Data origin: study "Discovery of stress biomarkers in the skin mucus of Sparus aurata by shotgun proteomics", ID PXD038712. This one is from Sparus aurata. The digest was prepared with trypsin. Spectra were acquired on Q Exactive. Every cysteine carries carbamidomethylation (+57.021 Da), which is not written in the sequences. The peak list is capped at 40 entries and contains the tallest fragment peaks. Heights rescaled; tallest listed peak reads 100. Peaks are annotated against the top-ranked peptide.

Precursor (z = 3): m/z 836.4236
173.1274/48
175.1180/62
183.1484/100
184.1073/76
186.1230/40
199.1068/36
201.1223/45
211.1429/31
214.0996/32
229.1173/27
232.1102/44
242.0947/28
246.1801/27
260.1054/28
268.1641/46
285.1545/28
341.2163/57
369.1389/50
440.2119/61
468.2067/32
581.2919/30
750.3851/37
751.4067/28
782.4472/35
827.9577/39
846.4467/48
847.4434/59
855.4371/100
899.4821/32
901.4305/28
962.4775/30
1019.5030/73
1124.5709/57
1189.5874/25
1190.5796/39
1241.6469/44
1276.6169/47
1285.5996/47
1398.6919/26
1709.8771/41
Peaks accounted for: 175.1180 y1, 901.4305 y7, 1285.5996 y10, 1398.6919 y11, 1709.8771 y14, 855.4371 y14++, 962.4775 y16++, 1019.5030 y18++, 1124.5709 y20++, 260.1054 b2, 186.1230 y3-H2O++, 242.0947 b2-H2O, 232.1102 a2, 268.1641 int. PIG, 440.2119 int. PIGGD
Plausible peptides:
1) QMPIGGDVPTLLQQQNHCTTLR (90%)
Mods: only the fixed ones | Monoisotopic mass: 2506.2421 Da | Share of listed intensity explained: 40% | Backbone bonds with an ion: 8 of 21 | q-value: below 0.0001 | Protein: Utrophin (utrn, A0A671WSN0) | Precursor neutral mass: 2506.249 Da